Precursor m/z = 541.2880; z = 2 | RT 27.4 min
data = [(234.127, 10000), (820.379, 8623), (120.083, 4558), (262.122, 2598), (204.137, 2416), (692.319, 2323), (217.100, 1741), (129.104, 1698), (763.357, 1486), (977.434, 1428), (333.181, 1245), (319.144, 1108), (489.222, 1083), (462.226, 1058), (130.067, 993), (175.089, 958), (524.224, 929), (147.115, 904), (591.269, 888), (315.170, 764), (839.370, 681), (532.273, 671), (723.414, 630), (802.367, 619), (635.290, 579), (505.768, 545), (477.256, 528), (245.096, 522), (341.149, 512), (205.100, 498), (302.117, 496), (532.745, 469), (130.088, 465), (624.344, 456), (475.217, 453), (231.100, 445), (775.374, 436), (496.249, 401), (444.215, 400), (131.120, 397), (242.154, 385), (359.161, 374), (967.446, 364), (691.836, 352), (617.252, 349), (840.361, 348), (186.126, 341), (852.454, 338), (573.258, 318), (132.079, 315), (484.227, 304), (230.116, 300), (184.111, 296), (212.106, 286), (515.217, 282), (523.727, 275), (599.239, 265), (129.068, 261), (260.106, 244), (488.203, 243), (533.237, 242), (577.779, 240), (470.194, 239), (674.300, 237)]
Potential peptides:
1) AGTEVKYEGK 99%
Modified residues: none
Calculated mass: 1080.5451 Da
Precursor error: +15.1 ppm
Share of listed intensity explained: 19%
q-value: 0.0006
Taxon: Carnobacterium divergens
Observed mass: 1080.561 Da
Peptide ends: one end was not made by the enzyme
Order taken from the database: none
Identified fragments:
- 204.14: y2
- 129.10: y1-H2O
- 333.18: y3
- 147.12: y1
- 315.17: y3-H2O
- 723.41: y6
- 505.77: y9++
- 477.26: y8++
- 341.15: b4-H2O
- 130.09: y1-NH3
- 624.34: y5
- 496.25: y4
- 359.16: b4
- 186.13: y2-H2O
- 852.45: y7
- 230.12: b3
- 212.11: b3-H2O
- 129.07: b2

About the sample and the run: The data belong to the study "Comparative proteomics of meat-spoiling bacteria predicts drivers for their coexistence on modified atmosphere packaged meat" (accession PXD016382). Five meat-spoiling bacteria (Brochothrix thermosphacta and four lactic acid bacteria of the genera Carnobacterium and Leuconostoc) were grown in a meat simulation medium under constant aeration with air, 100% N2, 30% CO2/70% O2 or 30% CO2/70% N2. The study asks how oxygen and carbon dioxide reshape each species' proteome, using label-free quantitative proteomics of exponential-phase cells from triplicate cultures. Conditions of this sample: material: bacterial cells; medium: meat simulation medium; time: exponential growth phase. Proteolysis was carried out with trypsin. Which instrument and fragmentation? Q Exactive HF-X and HCD.